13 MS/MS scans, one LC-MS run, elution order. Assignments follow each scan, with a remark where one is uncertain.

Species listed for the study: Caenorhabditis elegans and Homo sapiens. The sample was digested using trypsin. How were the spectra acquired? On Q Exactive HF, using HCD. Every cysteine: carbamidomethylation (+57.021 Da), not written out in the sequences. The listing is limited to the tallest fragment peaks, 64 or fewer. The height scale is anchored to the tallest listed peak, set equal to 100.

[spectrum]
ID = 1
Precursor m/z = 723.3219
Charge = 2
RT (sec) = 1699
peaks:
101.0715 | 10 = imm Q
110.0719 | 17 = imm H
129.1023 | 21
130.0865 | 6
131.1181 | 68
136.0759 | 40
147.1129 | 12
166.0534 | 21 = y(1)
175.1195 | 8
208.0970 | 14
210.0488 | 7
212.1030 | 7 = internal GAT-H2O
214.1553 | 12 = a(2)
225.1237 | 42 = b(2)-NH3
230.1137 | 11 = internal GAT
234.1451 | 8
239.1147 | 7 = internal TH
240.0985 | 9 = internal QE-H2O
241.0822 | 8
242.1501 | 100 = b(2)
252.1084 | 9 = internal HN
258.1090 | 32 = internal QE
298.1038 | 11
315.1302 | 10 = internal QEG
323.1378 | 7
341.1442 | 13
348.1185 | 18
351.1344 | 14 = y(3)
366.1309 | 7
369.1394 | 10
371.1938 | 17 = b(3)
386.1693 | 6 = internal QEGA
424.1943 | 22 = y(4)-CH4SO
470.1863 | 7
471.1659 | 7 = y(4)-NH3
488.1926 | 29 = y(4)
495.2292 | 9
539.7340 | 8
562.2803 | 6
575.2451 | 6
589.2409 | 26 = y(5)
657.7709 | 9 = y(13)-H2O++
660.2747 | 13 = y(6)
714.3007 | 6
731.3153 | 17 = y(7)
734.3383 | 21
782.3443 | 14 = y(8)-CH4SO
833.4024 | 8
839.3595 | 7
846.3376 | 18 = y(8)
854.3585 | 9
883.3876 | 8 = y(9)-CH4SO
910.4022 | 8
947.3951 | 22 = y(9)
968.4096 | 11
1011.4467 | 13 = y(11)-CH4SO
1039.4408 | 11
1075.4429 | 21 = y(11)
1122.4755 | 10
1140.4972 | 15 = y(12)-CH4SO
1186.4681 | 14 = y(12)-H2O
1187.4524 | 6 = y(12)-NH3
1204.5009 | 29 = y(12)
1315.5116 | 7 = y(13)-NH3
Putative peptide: IQEGATDAATHNAM(ox), confident, 99%
Calculated mass: 1444.6253 Da
Precursor mass error: +2.8 ppm
Cleavages seen: 10 of 13
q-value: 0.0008
From protein: Probable clathrin heavy chain 1 (chc-1, P34574)
Residues: 868-881

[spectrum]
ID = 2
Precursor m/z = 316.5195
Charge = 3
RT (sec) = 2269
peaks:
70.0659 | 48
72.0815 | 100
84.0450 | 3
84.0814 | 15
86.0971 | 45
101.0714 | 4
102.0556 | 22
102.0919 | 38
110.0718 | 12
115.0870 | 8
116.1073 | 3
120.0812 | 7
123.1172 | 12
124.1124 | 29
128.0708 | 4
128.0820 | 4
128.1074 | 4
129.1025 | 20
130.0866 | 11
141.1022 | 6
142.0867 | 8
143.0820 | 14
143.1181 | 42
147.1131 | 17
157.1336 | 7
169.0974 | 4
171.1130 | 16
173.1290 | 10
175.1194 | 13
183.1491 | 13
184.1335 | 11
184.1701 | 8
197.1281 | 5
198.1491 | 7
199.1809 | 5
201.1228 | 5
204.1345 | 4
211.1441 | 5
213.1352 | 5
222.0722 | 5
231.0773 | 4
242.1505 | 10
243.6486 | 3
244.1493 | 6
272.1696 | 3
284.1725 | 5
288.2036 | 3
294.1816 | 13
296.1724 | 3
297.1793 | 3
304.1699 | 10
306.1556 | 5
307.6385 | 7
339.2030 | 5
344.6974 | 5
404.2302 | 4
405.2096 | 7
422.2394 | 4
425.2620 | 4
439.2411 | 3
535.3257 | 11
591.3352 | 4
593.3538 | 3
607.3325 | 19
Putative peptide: none found

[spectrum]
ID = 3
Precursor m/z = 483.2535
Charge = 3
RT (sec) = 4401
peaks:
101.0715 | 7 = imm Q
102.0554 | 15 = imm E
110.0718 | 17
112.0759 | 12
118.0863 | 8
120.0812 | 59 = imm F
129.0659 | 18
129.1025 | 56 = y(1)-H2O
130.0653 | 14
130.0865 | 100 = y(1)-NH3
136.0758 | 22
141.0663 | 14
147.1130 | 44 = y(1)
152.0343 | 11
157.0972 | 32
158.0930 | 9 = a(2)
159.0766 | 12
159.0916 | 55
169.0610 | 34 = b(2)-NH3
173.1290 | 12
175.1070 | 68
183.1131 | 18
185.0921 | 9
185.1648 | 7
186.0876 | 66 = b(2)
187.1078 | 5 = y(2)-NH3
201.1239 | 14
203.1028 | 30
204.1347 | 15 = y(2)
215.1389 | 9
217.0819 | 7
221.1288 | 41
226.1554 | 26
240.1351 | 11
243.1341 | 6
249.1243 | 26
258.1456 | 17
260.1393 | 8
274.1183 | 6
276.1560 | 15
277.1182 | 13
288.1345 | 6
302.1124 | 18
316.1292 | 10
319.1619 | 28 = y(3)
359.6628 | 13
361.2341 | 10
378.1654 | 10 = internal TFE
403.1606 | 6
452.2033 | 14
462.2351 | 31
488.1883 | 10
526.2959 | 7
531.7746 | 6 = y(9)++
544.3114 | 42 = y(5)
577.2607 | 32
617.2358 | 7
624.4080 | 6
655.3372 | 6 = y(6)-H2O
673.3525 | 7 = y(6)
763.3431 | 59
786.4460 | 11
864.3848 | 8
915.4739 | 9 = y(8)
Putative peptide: GQVTFELEPKN(deam)GK, confident, 99%
Calculated mass: 1446.7355 Da
Precursor mass error: +2.2 ppm
Cleavages seen: 8 of 12
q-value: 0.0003
From protein: Vitellogenin-6 (vit-6, P18948)
Residues: 885-897

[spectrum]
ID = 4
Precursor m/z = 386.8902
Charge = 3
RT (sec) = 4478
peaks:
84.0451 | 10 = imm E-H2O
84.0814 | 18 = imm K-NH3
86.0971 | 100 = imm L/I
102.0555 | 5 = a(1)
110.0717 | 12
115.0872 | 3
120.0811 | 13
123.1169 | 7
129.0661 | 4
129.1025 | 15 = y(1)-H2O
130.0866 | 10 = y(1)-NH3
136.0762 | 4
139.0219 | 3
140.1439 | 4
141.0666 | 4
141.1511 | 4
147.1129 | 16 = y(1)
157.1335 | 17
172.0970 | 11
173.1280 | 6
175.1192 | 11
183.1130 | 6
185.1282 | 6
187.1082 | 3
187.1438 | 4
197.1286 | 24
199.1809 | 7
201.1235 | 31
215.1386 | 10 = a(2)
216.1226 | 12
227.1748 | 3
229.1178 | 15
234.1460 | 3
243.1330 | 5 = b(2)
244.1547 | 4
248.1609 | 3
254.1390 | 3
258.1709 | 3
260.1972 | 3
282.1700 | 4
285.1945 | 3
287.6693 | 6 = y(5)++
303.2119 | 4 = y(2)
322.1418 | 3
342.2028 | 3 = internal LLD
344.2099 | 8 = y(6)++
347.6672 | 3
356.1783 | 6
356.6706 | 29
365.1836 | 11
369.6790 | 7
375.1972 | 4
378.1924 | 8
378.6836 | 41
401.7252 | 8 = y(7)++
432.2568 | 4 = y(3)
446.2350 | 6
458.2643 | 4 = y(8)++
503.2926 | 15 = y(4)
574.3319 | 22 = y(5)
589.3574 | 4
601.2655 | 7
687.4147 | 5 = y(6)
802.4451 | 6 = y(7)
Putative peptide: ELLDLAAERK as its M+1 isotope, confident, 99%
Calculated mass: 1156.6452 Da
Cleavages seen: 8 of 9
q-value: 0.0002
From protein: Spectrin beta chain (unc-70, E0AHA7)
Residues: 681-690

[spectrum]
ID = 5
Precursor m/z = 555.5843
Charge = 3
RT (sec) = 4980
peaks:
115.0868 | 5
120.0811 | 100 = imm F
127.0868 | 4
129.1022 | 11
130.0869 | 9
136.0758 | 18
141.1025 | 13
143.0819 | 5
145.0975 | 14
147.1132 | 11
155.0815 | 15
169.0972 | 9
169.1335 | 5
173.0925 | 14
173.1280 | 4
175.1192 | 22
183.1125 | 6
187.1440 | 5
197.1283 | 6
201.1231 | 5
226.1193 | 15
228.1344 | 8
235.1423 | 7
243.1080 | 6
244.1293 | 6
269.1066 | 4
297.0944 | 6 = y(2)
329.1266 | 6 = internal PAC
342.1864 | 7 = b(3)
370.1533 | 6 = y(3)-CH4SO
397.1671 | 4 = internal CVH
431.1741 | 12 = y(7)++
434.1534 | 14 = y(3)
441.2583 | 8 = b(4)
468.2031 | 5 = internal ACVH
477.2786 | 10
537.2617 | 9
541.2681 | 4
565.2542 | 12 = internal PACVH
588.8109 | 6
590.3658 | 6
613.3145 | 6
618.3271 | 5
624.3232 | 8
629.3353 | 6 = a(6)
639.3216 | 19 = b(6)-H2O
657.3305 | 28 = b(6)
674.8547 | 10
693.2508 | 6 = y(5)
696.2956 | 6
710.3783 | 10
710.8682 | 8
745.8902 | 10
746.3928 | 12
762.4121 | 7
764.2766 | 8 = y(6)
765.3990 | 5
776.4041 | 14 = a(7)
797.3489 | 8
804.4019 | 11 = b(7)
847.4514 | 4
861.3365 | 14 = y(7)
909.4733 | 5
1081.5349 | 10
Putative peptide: RANVDTFPACVHM(ox)M, leaning, 70%; alternatively RANVDTFPACVHMM(ox), doubtful, 25%
The peaks do not settle the modification site.
From protein: Large ribosomal subunit protein uL16 (rpl-10L, Q09533)
Residues: 40-53

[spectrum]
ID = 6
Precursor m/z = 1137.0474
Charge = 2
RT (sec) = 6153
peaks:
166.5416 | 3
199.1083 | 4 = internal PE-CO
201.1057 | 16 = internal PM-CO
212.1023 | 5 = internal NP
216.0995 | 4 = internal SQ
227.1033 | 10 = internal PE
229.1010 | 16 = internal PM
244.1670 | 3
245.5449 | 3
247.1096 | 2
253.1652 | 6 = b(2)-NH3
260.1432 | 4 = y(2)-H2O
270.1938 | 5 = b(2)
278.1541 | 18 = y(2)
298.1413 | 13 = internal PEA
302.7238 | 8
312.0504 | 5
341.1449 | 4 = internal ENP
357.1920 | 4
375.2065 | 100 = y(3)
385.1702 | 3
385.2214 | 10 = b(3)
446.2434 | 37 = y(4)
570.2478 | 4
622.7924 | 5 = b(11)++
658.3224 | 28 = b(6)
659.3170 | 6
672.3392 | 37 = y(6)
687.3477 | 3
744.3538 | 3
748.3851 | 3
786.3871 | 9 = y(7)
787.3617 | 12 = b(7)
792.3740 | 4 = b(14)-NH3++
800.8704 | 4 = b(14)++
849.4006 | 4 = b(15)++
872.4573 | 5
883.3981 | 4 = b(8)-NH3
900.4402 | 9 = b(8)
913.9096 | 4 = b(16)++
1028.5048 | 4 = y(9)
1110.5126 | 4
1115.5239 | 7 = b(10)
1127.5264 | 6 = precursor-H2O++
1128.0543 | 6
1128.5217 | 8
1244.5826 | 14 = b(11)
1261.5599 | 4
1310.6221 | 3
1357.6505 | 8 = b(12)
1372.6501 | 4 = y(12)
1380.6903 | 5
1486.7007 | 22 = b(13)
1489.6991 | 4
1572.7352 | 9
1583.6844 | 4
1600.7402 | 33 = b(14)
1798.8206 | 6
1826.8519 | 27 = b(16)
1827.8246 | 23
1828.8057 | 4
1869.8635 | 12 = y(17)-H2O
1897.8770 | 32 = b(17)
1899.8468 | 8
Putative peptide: LRDGTDEISQELENPEAPMK as its M+1 isotope, confident, 99%
Calculated mass: 2271.0689 Da
Cleavages seen: 14 of 19
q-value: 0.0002
From protein: Large ribosomal subunit protein bL28m (mrpl-28, O76606)
Residues: 265-284

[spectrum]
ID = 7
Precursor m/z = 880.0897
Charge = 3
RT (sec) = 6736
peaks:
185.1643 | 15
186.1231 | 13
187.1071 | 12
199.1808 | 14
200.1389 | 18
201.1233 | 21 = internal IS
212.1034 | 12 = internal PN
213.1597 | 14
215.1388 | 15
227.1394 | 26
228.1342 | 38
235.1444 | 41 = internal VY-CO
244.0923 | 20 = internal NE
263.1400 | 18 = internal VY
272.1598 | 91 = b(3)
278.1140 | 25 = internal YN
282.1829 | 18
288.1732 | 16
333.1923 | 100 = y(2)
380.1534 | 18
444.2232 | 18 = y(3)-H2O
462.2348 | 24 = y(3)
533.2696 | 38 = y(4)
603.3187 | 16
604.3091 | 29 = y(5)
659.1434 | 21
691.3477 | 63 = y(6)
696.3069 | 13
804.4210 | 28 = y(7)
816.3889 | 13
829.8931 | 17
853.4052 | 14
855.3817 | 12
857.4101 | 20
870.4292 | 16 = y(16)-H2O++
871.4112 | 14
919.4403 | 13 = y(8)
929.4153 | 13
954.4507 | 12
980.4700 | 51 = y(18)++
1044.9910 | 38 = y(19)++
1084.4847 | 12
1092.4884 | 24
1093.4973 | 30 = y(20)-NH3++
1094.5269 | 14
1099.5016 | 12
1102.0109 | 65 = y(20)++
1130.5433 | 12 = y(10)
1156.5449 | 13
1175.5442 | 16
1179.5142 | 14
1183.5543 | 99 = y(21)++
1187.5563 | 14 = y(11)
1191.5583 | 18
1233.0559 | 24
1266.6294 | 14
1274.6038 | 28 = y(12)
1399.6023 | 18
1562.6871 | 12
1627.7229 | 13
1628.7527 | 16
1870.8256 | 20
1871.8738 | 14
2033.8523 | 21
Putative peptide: TAVYNESDVRLDSGPNDISAAEWK as its M+1 isotope, confident, 99%
Calculated mass: 2636.2354 Da
Cleavages seen: 14 of 23
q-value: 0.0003
From protein: Protein hsr-9 (hsr-9, Q7JKP6)
Residues: 791-814

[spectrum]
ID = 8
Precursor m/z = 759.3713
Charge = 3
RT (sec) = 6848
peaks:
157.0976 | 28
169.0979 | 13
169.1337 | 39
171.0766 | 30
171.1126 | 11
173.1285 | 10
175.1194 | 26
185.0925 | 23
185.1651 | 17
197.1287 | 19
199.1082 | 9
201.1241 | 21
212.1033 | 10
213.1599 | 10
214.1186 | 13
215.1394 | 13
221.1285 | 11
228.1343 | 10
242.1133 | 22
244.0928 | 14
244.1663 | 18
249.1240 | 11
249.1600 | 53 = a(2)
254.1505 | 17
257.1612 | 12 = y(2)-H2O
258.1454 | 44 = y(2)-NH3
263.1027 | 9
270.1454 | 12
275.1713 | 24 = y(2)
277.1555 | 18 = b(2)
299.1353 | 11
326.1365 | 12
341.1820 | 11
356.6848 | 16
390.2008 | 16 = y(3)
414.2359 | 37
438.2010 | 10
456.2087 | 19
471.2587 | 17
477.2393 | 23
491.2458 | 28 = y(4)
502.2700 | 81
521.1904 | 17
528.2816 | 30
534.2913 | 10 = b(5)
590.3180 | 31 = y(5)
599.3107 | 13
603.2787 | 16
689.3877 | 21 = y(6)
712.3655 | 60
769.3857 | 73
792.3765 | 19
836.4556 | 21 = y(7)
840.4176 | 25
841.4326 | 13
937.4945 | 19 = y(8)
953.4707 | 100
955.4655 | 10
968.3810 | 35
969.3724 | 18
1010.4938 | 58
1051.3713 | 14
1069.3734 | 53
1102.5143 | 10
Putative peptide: YITGVMSTNDQQTFVVTDQK as its M+1 isotope, fairly confident, 90%
Calculated mass: 2274.0838 Da
Cleavages seen: 9 of 19
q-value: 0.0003
From protein: Peptidase M3A/M3B catalytic domain-containing protein (eelo-2, O62512)
Residues: 242-261

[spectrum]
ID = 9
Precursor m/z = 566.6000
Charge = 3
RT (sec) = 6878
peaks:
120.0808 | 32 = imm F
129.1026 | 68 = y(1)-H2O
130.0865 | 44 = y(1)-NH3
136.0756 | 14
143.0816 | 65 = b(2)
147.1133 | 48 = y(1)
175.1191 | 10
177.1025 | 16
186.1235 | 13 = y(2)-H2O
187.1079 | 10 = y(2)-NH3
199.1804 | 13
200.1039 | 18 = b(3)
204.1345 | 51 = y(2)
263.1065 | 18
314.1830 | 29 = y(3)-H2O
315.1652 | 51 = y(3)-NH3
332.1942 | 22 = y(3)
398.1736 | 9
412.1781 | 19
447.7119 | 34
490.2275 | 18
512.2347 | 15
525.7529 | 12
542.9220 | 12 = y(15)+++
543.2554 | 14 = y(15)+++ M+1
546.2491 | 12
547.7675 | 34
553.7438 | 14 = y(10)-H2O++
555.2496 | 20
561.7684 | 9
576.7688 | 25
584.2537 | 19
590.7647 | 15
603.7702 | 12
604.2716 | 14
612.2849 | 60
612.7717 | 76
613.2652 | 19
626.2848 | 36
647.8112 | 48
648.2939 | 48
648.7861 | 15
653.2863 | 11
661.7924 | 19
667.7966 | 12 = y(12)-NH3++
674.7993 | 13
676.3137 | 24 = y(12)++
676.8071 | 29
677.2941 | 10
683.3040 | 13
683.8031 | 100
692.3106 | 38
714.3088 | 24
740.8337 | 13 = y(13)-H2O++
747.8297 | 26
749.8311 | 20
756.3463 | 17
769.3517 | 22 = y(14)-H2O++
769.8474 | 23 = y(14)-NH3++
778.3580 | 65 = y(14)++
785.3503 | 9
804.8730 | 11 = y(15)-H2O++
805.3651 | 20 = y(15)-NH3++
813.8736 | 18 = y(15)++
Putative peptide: AAGFNLPNVTVEDQGK with a calcium ion in place of two protons (+37.947 Da) (unlocalised), tentative, 40%

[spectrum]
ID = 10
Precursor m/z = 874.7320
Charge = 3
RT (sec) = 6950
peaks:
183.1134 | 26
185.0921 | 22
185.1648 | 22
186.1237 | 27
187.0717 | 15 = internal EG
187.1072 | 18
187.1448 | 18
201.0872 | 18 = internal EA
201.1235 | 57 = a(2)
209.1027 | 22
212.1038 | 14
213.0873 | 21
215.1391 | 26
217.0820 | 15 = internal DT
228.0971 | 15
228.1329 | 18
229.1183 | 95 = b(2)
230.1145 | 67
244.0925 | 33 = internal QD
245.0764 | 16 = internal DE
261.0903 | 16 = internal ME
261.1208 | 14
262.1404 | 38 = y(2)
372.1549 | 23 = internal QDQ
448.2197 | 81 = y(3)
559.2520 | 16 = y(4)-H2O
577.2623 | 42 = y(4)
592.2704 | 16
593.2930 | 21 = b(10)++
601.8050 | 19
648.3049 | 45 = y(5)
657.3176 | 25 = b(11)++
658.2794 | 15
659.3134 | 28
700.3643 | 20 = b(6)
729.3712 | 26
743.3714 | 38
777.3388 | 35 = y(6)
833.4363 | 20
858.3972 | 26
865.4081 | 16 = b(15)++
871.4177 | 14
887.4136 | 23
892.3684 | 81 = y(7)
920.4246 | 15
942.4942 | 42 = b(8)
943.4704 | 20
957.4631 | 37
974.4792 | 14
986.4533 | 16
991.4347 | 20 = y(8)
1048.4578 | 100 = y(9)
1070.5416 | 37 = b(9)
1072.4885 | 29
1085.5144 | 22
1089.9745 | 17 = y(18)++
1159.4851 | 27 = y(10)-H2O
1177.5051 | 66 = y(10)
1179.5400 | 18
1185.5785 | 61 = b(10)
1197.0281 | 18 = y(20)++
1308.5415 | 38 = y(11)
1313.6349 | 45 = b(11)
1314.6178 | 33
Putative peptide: IDVDTRLEQDQMEGVDEAEWDK as its M+1 isotope, confident, 99%
Calculated mass: 2620.1599 Da
Cleavages seen: 16 of 21
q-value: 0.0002
From protein: Coronin-7 (pod-1, K8F7Z0)
Residues: 1080-1101

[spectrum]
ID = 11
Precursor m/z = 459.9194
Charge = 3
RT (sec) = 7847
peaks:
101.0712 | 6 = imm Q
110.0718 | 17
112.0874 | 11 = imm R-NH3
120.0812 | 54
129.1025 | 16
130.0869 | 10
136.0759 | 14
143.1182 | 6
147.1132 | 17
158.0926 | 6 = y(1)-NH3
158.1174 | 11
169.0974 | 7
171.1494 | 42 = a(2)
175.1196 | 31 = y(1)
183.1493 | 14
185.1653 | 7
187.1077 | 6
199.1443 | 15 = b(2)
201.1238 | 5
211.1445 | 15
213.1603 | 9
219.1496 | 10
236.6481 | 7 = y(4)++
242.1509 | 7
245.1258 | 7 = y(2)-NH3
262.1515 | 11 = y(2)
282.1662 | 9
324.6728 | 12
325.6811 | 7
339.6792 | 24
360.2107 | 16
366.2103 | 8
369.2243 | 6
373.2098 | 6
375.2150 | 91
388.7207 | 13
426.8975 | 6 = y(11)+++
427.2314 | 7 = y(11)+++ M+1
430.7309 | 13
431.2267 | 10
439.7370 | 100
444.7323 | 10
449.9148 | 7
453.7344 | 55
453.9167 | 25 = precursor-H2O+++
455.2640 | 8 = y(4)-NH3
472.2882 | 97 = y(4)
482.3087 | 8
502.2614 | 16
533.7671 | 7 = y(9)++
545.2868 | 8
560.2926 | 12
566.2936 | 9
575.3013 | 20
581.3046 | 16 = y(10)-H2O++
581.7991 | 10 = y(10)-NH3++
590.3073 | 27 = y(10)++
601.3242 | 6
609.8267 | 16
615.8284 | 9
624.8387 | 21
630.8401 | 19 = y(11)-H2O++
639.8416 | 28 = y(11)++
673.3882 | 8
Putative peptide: VVLQLSVEPLSR + a calcium ion in place of two protons (+37.947 Da) (site open), fairly confident, 90%

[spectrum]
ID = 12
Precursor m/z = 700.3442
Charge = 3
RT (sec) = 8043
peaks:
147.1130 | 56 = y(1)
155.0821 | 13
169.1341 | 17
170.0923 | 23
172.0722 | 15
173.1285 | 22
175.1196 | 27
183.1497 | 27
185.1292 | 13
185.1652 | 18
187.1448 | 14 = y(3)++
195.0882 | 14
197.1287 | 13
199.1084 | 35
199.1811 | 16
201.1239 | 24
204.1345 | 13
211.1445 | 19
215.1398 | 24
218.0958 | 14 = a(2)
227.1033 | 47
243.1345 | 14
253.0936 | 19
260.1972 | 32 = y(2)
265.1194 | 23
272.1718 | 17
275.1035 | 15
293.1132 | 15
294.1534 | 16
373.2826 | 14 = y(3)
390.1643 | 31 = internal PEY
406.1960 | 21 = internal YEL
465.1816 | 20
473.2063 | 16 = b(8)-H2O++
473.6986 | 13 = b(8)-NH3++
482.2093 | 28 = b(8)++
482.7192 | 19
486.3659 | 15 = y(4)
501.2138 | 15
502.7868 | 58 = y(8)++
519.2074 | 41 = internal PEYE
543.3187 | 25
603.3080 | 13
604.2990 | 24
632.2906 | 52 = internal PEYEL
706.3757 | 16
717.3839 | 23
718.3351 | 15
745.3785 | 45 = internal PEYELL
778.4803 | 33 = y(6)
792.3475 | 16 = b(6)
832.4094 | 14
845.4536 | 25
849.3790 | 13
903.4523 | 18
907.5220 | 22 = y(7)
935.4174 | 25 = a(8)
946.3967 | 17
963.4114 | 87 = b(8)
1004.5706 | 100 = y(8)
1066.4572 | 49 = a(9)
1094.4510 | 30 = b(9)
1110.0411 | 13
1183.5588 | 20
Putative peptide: NMDRQFNGMPEYELLIK as its M+1 isotope, confident, 99%
Calculated mass: 2097.0023 Da
Cleavages seen: 9 of 16
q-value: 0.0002
From protein: Vitellogenin-2 (vit-2, P05690)
Residues: 1187-1203

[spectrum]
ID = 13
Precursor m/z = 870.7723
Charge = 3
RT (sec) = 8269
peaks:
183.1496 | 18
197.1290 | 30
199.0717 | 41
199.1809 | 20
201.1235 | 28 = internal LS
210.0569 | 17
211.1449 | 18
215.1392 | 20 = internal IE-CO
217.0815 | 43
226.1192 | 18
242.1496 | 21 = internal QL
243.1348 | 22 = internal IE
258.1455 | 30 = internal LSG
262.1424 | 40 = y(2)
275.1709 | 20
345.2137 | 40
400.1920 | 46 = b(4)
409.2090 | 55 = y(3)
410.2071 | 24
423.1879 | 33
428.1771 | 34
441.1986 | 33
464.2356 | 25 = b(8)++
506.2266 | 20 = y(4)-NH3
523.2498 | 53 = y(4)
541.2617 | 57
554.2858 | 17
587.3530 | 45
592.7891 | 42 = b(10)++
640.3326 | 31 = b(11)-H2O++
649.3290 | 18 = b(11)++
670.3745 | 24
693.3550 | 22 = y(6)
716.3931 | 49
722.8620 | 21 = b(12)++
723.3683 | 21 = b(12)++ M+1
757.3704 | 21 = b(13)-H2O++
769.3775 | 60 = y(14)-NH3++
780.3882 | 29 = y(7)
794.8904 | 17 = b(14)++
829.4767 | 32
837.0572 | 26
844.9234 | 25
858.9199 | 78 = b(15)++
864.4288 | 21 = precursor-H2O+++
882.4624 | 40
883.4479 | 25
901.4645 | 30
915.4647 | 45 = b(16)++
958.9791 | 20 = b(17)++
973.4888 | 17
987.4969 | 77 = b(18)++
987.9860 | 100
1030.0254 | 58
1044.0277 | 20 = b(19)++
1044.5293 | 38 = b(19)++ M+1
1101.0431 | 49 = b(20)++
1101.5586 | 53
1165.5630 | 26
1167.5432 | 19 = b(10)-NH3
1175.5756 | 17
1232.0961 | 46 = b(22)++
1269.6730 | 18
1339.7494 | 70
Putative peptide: GARDERIEQELFSGQLSGINFDK as its M+1 isotope, confident, 99%
Calculated mass: 2608.2881 Da
Cleavages seen: 14 of 22
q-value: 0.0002
From protein: ATP-dependent RNA helicase laf-1 (laf-1, D0PV95)
Residues: 191-213